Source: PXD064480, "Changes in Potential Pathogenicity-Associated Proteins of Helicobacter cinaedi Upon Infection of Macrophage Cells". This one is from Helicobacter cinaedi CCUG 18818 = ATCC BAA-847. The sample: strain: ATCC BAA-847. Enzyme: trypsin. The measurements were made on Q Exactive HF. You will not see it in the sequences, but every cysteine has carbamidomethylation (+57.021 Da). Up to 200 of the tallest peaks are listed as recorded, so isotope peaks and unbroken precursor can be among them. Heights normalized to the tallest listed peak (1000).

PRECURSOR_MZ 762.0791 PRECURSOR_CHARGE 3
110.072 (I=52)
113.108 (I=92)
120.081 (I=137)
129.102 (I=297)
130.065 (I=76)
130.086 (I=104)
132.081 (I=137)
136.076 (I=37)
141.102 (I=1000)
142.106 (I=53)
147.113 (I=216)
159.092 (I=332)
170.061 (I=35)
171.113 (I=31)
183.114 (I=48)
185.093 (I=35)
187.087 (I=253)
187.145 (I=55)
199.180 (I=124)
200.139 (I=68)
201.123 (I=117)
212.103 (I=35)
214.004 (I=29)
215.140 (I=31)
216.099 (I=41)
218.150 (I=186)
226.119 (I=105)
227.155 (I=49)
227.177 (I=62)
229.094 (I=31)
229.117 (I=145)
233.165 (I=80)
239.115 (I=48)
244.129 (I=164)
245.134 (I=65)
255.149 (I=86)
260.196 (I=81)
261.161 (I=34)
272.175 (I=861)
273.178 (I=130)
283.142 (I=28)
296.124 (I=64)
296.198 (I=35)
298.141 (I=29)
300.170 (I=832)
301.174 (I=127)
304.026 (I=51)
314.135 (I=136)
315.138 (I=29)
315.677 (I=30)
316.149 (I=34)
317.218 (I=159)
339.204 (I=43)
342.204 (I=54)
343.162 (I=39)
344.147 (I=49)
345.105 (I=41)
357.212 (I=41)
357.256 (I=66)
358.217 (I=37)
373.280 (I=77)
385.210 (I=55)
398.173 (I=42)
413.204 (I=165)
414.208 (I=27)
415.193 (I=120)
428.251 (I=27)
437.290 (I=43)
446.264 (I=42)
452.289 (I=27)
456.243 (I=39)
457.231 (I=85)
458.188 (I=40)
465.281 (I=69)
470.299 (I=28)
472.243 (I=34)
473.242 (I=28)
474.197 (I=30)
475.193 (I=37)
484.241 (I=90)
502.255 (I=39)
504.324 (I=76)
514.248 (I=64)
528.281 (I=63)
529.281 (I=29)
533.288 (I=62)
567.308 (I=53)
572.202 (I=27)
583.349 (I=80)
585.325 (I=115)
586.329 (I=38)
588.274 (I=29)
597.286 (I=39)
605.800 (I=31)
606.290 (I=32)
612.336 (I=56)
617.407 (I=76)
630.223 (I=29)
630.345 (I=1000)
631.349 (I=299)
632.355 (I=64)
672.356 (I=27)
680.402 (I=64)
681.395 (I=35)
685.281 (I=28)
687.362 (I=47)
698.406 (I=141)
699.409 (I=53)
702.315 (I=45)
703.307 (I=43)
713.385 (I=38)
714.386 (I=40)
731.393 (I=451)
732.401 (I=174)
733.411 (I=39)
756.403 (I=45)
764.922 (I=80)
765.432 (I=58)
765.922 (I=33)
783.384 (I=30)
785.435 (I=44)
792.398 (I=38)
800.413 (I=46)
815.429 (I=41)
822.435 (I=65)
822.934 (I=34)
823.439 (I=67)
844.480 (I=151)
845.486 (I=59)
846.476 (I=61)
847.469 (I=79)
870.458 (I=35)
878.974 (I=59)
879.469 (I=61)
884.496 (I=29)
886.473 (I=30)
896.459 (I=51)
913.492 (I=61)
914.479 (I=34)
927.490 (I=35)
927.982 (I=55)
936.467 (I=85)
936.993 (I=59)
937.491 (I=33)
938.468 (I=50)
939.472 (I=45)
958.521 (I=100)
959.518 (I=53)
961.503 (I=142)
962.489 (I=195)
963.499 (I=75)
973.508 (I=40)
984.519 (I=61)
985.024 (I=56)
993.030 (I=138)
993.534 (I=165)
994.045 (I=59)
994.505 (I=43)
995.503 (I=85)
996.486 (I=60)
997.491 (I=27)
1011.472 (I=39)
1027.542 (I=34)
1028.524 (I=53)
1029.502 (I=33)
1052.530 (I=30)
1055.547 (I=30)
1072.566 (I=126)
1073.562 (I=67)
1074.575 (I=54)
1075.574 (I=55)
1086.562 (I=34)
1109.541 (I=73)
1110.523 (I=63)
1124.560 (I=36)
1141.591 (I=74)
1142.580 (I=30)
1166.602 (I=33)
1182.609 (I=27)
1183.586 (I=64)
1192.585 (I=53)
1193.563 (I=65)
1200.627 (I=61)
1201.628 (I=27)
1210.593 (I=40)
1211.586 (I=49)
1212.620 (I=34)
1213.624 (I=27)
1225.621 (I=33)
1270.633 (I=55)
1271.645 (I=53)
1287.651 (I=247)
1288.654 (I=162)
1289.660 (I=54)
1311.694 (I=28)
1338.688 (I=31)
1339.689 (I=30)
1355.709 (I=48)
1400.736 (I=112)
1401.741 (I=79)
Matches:
1. IWLDIDKLSQNNLTPSEVAK	99%
Molecular formula: C102H166N26O33; Error: +1.9 ppm; Matched intensity: 56%; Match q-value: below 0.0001; Order taken from the database: I1-W2, L3-D4
Peak annotations:
* 129.102 = y(1)-H2O
* 130.086 = y(1)-NH3
* 147.113 = y(1)
* 159.092 = W immonium
* 171.113 = int. VA
* 185.093 = int. PS
* 187.145 = int. LT-CO
* 200.139 = y(2)-H2O
* 201.123 = y(2)-NH3
* 215.140 = int. LT
* 216.099 = int. SQ
* 218.150 = y(2)
* 229.094 = int. NN
* 229.117 = int. LD
* 244.129 = int. DK
* 245.134 = int. DK isotope
* 272.175 = a(2)
* 273.178 = a(2) isotope
* 296.124 = int. PSE-H2O
* 298.141 = int. SEV-H2O
* 300.170 = b(2)
* 301.174 = b(2) isotope
* 314.135 = int. PSE
* 315.138 = int. PSE isotope
* 315.677 = y(6)²⁺
* 316.149 = int. SEV
* 317.218 = y(3)
* 342.204 = int. LDI
* 344.147 = int. DID
* 357.212 = int. IDK
* 413.204 = int. PSEV
* 414.208 = int. PSEV isotope
* 428.251 = y(4)-H2O
* 446.264 = y(4)
* 457.231 = int. LDID
* 470.299 = int. IDKL
* 472.243 = int. DIDK
* 484.241 = int. PSEVA
* 528.281 = b(4)
* 529.281 = b(4) isotope
* 533.288 = y(5)
* 612.336 = y(6)-H2O
* 630.345 = y(6)
* 631.349 = y(6) isotope
* 632.355 = y(6) 2nd isotope
* 713.385 = y(7)-H2O
* 731.393 = y(7)
* 732.401 = y(7) isotope
* 733.411 = y(7) 2nd isotope
* 764.922 = y(14)²⁺
* 822.435 = y(15)²⁺
* 822.934 = y(15)²⁺ isotope
* 844.480 = y(8)
* 845.486 = y(8) isotope
* 870.458 = y(16)-NH3²⁺
* 878.974 = y(16)²⁺
* 879.469 = y(16)²⁺ isotope
* 884.496 = b(7)
* 927.490 = y(17)-H2O²⁺
* 927.982 = y(17)-NH3²⁺
* 958.521 = y(9)
* 959.518 = y(9) isotope
* 993.030 = y(18)²⁺
* 993.534 = y(18)²⁺ isotope
* 1055.547 = y(10)-NH3
* 1072.566 = y(10)
* 1073.562 = y(10) isotope
* 1074.575 = y(10) 2nd isotope
* 1075.574 = y(10) 3rd isotope
* 1182.609 = y(11)-H2O
* 1183.586 = y(11)-NH3
* 1200.627 = y(11)
* 1201.628 = y(11) isotope
* 1270.633 = y(12)-NH3
* 1271.645 = y(12)-NH3 isotope
* 1287.651 = y(12)
* 1288.654 = y(12) isotope
* 1289.660 = y(12) 2nd isotope
* 1400.736 = y(13)
* 1401.741 = y(13) isotope